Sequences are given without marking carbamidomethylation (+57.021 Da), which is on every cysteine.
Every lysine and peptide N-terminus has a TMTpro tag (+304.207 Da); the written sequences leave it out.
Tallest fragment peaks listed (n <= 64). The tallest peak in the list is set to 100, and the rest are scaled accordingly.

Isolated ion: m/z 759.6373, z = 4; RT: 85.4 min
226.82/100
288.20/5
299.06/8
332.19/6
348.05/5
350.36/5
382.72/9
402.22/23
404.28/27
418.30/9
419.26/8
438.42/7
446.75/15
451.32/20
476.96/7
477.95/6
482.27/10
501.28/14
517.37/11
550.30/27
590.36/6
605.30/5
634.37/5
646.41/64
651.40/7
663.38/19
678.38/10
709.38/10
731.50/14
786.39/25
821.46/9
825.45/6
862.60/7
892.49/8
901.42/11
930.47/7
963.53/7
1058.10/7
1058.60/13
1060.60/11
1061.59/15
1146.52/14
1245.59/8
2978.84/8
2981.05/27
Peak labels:
  501.28 y4
  786.39 y7 +GPM
  901.42 y8 +D
  1146.52 y11 +SSA
  1245.59 y12 +V
  419.26 b1 +N
  550.30 b2 +M
  663.38 b3 +I
  821.46 b5 +TG
  892.49 b6 +A
  963.53 b7 +A
Best match: NMITGAAQMDGAILVVSSADGPMPQTR, very likely, 90%
Chemical formula: C121[13C]7H216N34[15N]2O42S3
Precursor error: -0.3 ppm
Matched intensity: 23%
From protein: Elongation factor Tu (tuf, Q6MJ00)
Location: 91-117
Organism: Bdellovibrio bacteriovorus
Precursor neutral mass: 3034.520 Da
Stretches of unproven order: T4-G5, Q8-V15, S17-A19, G21-M23, P24-R27

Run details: The sample was taken from Bdellovibrio bacteriovorus HD100. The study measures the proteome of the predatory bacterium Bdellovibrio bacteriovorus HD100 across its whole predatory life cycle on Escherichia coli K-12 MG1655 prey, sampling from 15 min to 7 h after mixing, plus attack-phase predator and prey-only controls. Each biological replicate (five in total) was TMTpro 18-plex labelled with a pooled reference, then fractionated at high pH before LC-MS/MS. Experimental condition: strain: HD100 and K-12 MG1655; material: cell pellet; genotype: wild type; medium: Ca/HEPES buffer. The enzyme used for digestion was trypsin. For these measurements the instrument was Orbitrap Fusion Lumos.